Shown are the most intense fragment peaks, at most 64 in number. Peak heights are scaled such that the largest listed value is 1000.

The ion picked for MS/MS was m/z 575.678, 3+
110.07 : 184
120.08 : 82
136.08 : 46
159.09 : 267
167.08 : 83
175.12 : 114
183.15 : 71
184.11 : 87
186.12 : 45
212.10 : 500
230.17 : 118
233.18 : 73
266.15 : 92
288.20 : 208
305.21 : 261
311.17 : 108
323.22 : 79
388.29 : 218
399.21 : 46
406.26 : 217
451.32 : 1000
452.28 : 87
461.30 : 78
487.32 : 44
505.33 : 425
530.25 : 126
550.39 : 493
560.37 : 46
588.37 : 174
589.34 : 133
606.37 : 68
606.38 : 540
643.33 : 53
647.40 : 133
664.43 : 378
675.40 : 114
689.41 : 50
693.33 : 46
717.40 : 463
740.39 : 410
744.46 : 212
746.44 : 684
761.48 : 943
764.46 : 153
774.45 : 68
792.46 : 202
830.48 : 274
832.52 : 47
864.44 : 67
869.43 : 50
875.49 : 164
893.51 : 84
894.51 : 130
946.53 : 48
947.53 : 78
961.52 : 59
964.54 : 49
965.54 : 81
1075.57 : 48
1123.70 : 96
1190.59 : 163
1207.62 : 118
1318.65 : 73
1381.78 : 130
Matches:
1. (+304.21)-TVTWTAPNVK(+304.21) - confident, 99%
Modifications: a TMTpro tag on the N-terminus and a TMTpro tag on K10
Formula: C67[13C]14H131N15[15N]4O21
Calculated monoisotopic mass: 1724.0118 Da
Share of listed intensity explained: 55%
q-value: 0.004
Protein match: Fibronectin (FN1, A0A9F5IAW4)
Organism: Python bivittatus
Assigned peaks:
ion	m/z
y1	451.32
y4	761.48
b3	606.38
int. PN	212.10
y2	550.39
b2	505.33
y3	664.43
Imm-W	159.09
intact tag	305.21
b1	406.26
y4-NH3	744.46
b4	792.46
b3-H2O	588.37
b5-H2O	875.49
y3-NH3	647.40
int. PNV	311.17
int. PN-CO	184.11
b5	893.51
b4-H2O	774.45
b6	964.54
b6-H2O	946.53
y5	832.52
b2-H2O	487.32

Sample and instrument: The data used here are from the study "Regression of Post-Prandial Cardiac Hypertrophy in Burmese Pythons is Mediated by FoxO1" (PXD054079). Sample species: Python bivittatus. The sample: material: heart ventricle tissue; mixed: pooled feeding timepoints (TMT multiplex). Digested with trypsin. Note that the instrument was Q Exactive HF-X. The peak lists were processed by MaxQuant, which moves fragments of known charge to their 1+ m/z.